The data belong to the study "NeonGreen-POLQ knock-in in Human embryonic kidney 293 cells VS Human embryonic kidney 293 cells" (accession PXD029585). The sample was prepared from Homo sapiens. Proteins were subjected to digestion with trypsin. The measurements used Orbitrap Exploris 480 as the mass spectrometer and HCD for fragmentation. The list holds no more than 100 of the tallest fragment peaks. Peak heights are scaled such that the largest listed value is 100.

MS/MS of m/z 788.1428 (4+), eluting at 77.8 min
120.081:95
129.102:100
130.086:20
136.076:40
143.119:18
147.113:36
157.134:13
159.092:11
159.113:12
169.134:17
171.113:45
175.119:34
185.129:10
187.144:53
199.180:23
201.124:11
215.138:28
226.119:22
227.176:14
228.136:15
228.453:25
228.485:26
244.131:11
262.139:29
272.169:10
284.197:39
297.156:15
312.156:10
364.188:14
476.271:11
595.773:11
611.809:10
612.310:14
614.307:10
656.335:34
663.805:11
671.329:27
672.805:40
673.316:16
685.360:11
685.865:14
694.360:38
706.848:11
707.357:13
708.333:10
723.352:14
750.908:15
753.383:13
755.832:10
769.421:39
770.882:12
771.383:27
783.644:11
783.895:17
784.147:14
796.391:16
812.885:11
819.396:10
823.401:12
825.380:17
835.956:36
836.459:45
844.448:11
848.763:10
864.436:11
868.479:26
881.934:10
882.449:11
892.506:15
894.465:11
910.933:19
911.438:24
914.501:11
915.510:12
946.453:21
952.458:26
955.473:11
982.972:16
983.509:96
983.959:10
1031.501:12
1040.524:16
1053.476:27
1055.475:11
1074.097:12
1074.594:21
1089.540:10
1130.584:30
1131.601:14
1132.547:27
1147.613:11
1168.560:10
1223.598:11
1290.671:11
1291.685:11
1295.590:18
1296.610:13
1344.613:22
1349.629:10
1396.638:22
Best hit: ARALEDLVDFKELFSAPGHTEESMTIDK (almost certain, 99%)
Modified residues: none
Calculated monoisotopic mass: 3148.5387 Da
Error: +1.1 ppm
Backbone bonds with an ion: 17 of 27
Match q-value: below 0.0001
Source protein: Proliferation marker protein Ki-67 (MKI67, P46013)
Position in protein: 2553-2580
Species: Homo sapiens
Order not shown by the fragments: A1-D6, F14-S15, P17-G18, T20-E21, S23-M24, T25-I26
Labelled peaks: 147.11 is y1, 262.14 is y2, 476.27 is y4, 823.40 is y7, 1053.48 is y9, 595.77 is y10^2+, 1344.61 is y12, 672.81 is y12^2+, 708.33 is y13^2+, 825.38 is y15^2+, 881.93 is y16^2+, 946.45 is y17^2+, 656.34 is b6, 769.42 is b7, 868.48 is b8, 983.51 is b9, 1130.58 is b10, 694.36 is b12^2+, 750.91 is b13^2+, 819.40 is b22^3+, 129.10 is y1-18, 130.09 is y1-17, 244.13 is y2-18, 663.81 is y12-18^2+, 1132.55 is y20-18^2+, 1296.61 is y23-17^2+, 685.36 is b12-18^2+, 894.47 is b16-18^2+, 1040.52 is b19-17^2+, 783.64 is p-18^4+, 783.90 is p-17^4+, 226.12 is internal APG, 120.08 is Imm-F, 685.87 is b12-18^2+ isotope, 784.15 is p-17^4+ isotope